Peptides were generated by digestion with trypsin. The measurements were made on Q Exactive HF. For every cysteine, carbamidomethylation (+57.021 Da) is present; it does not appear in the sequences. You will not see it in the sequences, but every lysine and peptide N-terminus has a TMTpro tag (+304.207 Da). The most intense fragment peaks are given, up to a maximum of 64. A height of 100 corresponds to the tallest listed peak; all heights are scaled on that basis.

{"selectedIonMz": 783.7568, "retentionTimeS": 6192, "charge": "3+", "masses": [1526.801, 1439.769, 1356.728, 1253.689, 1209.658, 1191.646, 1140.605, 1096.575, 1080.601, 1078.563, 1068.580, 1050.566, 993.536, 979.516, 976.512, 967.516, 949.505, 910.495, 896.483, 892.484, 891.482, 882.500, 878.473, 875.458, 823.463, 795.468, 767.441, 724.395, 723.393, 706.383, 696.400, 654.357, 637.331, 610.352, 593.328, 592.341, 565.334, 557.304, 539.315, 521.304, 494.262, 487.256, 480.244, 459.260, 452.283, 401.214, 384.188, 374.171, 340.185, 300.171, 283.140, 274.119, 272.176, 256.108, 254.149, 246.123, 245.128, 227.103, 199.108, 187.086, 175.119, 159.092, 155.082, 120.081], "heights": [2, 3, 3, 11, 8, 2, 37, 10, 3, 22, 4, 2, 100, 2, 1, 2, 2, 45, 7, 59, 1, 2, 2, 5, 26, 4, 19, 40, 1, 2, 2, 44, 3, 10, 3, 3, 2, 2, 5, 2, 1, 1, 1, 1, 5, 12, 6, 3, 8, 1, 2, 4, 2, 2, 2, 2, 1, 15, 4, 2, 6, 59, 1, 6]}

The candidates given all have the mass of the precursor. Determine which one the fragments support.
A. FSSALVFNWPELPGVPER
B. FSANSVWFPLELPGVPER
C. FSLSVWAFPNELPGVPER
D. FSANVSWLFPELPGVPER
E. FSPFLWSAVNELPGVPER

Candidate D.

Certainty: confident, 99%
Ions assigned: 120.08 [imm(F)] | 155.08 [int. PG] | 159.09 [imm(W)] | 175.12 [y_1+] | 199.11 [int. PE-CO] | 227.10 [int. PE] | 245.13 [int. FP] | 246.12 [int. SW-CO] | 254.15 [int. PGV] | 256.11 [int. SW-H2O] | 272.18 [int. WL-CO] | 274.12 [int. SW] | 300.17 [int. WL] | 340.19 [int. PEL] | 374.17 [int. FPE] | 384.19 [y_3-NH3+] | 401.21 [y_3+] | 452.28 [b_1+] | 480.24 [int. PGVPE] | 487.26 [int. LFPE] | 494.26 [int. PELPG] | 521.30 [b_2-H2O+] | 539.32 [b_2+] | 557.30 [y_5+] | 592.34 [b_3-H2O+] | 593.33 [int. PELPGV] | 610.35 [b_3+] | 637.33 [y_6-NH3+] | 654.36 [y_6+] | 696.40 [a_4+] | 706.38 [b_4-H2O+] | 724.40 [b_4+] | 767.44 [y_7+] | 795.47 [a_5+] | 823.46 [b_5+] | 878.47 [y_8-H2O+] | 882.50 [a_6+] | 892.48 [b_6-H2O+] | 896.48 [y_8+] | 910.50 [b_6+] | 976.51 [y_9-NH3+] | 993.54 [y_9+] | 1068.58 [a_7+] | 1078.56 [b_7-H2O+] | 1096.58 [b_7+] | 1140.61 [y_10+] | 1191.65 [b_8-H2O+] | 1209.66 [b_8+] | 1253.69 [y_11+] | 1356.73 [b_9+] | 1439.77 [y_12+] | 1526.80 [y_13+]